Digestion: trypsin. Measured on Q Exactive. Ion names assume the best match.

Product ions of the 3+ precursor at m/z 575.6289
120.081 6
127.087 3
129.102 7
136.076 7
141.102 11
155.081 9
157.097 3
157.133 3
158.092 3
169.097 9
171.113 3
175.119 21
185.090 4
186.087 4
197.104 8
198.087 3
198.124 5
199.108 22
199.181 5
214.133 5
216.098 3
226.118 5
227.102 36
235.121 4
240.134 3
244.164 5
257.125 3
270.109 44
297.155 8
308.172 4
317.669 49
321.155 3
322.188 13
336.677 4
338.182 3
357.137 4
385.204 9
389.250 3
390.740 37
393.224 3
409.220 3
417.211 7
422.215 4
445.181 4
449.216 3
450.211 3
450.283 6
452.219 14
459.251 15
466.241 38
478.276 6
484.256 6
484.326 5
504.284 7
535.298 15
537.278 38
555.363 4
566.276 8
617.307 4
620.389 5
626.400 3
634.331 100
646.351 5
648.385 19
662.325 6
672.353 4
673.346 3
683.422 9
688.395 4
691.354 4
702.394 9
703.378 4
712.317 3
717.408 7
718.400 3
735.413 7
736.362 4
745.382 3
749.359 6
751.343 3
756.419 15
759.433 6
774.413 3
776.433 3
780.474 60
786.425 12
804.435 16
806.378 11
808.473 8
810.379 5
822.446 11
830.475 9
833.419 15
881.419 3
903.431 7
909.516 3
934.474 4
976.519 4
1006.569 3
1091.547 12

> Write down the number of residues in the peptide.
17 residues in total.

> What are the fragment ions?
175.119 [y1 +R], 338.182 [y2 +Y], 409.220 [y3 +A], 466.241 [y4 +G], 537.278 [y5 +A], 634.331 [y6 +P], 317.669 [y6 2+], 749.359 [y7 +D], 806.378 [y8 +G], 903.431 [y9 +P], 452.219 [y9 2+], 478.276 [b4], 535.298 [b5 +G], 648.385 [b6 +I], 735.413 [b7 +S], 822.446 [b8 +S], 976.519 [b10 +PG], 1091.547 [b11 +D], 158.092 [y1-NH3], 321.155 [y2-NH3], 449.216 [y4-NH3], 617.307 [y6-NH3], 717.408 [b7-H2O], 804.435 [b8-H2O], 199.181 [a2], 450.283 [a4], 620.389 [a6], 127.087 [PG-CO internal], 141.102 [PA-CO internal], 155.081 [PG internal], 157.097 [SP-CO internal], 169.097 [PA internal], 171.113 [GI internal], 185.090 [SP internal], 226.118 [PAG internal], 270.109 [PGD internal], 297.155 [PAGA internal], 308.172 [HGI internal], 357.137 [SPGD internal], 422.215 [LNHG internal], 136.076 [imm. Y]

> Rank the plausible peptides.
LLNHGISSPGDPAGAYR (prob. 0.99)
Another precursor seems to contribute: AAPEPGAAPLVR [z=2] - 240.134 [b3], 484.326 [y4], 555.363 [y5], 626.400 [y6], 683.422 [y7], 780.474 [y8], 909.516 [y9], 1006.569 [y10]